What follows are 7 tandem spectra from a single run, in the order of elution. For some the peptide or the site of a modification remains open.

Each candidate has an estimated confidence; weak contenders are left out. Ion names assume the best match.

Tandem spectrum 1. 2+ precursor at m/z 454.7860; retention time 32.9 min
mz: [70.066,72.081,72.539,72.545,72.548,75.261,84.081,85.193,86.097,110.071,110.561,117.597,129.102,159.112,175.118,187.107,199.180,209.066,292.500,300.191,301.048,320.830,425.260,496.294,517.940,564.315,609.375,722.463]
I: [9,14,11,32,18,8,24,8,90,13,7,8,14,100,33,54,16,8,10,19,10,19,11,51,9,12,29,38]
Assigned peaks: 72.081 V immonium, 86.097 L/I immonium, 110.071 H immonium, 159.112 a2, 175.118 y1, 187.107 b2, 300.191 b3, 425.260 y3, 496.294 y4, 609.375 y5, 722.463 y6
Possible peptides:
1. SVLLALHR [0.99]
Mods: none
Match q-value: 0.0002

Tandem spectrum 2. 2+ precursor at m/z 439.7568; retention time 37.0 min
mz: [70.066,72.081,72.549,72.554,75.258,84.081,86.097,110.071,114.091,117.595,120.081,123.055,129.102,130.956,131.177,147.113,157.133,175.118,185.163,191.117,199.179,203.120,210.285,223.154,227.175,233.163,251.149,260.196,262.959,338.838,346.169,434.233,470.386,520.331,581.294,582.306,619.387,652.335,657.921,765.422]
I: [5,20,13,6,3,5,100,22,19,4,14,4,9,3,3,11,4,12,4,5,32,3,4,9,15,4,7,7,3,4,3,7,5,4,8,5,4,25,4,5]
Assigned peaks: 86.097 L/I immonium, 120.081 F immonium, 175.118 y1, 199.179 a2, 227.175 b2, 346.169 y3-NH3, 434.233 y4, 581.294 y5, 652.335 y6, 765.422 y7
Possible peptides:
1. ILAFATSR [0.99]
Mods: none
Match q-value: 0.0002

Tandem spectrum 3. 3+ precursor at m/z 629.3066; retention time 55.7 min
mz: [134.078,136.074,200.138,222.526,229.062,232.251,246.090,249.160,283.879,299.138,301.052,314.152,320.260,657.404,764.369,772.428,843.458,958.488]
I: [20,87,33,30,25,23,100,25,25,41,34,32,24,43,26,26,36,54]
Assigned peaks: 136.074 Y immonium, 229.062 b2-NH3, 246.090 b2, 657.404 y5, 764.369 y12^2+, 772.428 y6, 843.458 y7, 958.488 y8
Possible peptides:
1. MNIYYDKDADIQQIR [0.90]
Mods: none
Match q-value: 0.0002

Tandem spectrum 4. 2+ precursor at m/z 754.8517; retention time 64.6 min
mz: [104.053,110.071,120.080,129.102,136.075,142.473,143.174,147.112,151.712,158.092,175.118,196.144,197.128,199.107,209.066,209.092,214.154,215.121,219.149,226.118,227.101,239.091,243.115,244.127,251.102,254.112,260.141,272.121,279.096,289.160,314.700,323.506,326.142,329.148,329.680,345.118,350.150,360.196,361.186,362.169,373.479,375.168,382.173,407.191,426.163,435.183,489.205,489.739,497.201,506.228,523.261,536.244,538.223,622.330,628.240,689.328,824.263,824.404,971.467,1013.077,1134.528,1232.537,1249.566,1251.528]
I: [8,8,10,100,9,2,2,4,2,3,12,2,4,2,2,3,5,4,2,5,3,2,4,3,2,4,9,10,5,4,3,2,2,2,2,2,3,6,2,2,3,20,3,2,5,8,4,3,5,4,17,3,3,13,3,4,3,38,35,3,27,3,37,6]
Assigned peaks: 104.053 M immonium, 120.080 F immonium, 136.075 Y immonium, 158.092 y1-NH3, 175.118 y1, 243.115 b2-NH3, 244.127 internal KD, 251.102 internal DY-CO, 260.141 b2, 279.096 internal DY, 289.160 y2, 350.150 internal FAM, 360.196 y3, 375.168 b3, 382.173 internal YFA, 407.191 internal KDY, 426.163 internal DYF, 435.183 b7-H2O^2+, 497.201 internal DYFA, 506.228 y4-NH3, 523.261 y4, 538.223 b4, 622.330 y5, 689.328 y11^2+, 824.404 y7, 971.467 y8, 1134.528 y9, 1232.537 y10-NH3, 1249.566 y10
Possible peptides:
1. MKDYFAMVYANR [0.99]
Mods: none
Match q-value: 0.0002

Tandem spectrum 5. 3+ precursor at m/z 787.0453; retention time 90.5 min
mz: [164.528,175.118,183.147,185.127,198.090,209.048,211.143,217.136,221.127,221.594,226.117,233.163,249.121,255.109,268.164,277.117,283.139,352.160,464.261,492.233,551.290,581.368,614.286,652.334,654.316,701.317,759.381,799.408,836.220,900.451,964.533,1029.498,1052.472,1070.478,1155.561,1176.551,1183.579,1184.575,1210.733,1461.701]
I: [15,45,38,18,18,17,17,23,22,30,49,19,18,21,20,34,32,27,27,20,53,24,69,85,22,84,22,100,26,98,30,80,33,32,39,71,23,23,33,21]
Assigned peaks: 175.118 y1, 221.127 internal TF-CO, 226.117 internal PQ, 249.121 internal TF, 277.117 internal FE, 283.139 internal PQG, 464.261 y4, 492.233 b9^2+, 551.290 y5, 614.286 b5, 652.334 y6, 701.317 b6, 799.408 y7, 900.451 y8, 1029.498 y9, 1052.472 b10-H2O, 1070.478 b10, 1155.561 a11, 1176.551 y10, 1183.579 b11, 1184.575 b11 13C
Possible peptides:
1. LRNDDSPQGSLFETFTSAAFR [0.99]
Mods: none
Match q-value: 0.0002

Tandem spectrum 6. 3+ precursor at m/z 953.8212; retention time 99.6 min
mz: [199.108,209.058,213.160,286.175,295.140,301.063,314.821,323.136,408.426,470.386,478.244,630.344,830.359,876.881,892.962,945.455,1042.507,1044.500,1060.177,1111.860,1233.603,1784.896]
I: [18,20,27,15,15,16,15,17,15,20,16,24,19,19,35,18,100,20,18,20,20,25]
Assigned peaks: 199.108 internal PT, 213.160 b2, 630.344 y5, 892.962 y15^2+, 945.455 y7, 1042.507 y8, 1784.896 y15
Possible peptides:
1. VLEGPGFFVEPTIMTAKPEWPVMQR [0.60]
2. none of these [0.40]

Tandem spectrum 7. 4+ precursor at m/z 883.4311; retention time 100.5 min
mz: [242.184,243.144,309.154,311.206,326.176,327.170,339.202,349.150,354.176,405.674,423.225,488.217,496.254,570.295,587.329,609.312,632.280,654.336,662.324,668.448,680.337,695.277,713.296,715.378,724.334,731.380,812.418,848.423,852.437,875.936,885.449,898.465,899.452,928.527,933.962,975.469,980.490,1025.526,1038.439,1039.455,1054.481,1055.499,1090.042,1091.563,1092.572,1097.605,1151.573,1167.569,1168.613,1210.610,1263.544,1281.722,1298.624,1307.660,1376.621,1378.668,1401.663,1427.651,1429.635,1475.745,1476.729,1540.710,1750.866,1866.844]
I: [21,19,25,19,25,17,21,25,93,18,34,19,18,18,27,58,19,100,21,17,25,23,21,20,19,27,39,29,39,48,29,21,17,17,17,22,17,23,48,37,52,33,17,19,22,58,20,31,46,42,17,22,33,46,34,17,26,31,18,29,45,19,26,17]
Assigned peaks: 339.202 internal PGAI, 354.176 internal PGAQ, 405.674 b7^2+, 423.225 internal PPID, 496.254 y3, 570.295 internal PPIDF, 632.280 b12^2+, 654.336 y10^2+, 695.277 b6-H2O, 713.296 b6, 885.449 y6, 1038.439 b9, 1210.610 y9, 1263.544 b12, 1307.660 y10, 1376.621 b13, 1475.745 y12, 1866.844 b19-NH3
Possible peptides:
1. PEHTM[+15.9949]TPPMPGAIPGAQPGTAPAPPIDFLEYWK [0.90]
Mods: oxidation on M5
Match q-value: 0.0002
Probable co-eluting peptide: IKNNEAIDPLIEMLSDKDWFTR (3+, m/z 883.45): 242.184 b2, 609.312 y4, 852.437 y6, 898.465 b8, 1167.569 y9, 1298.624 y10, 1427.651 y11

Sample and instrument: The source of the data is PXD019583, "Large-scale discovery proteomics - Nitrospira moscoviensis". Organism: Nitrospira moscoviensis. Recorded for this sample: run type: fraction series; strain: M-1; genome: NZ_CP011801.1; material: cells; medium: NOB mineral salts medium with nitrite; setting: membrane bioreactor, steady state; extract: soluble protein fraction, high pH reversed-phase fractionated; fraction: high pH fraction 7. The proteins had been digested by trypsin. The spectra were recorded on Q Exactive.